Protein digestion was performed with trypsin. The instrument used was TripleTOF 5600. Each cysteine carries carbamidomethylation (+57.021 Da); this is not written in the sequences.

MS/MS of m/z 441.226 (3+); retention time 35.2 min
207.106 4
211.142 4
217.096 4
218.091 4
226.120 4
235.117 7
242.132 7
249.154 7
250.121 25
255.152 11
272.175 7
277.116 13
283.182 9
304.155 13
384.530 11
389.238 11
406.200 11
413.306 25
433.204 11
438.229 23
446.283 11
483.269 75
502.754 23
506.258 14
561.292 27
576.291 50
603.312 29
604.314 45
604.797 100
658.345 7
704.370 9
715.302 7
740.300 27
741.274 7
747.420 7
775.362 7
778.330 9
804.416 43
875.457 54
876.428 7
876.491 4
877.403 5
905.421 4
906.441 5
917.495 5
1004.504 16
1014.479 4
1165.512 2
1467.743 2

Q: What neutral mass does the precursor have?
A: The neutral mass is 1320.656 Da, from (m/z − 1.00728) × 3.

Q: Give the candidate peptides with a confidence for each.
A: LGFEAGSVKEER (very likely, 90%)

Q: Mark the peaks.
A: 277.116: int. FE, 384.530: y_10+++, 433.204: y_3, 438.229: y_8++, 502.754: y_9++, 561.292: y_4, 576.291: y_10++, 604.797: y_11++, 804.416: y_7, 875.457: y_8, 1004.504: y_9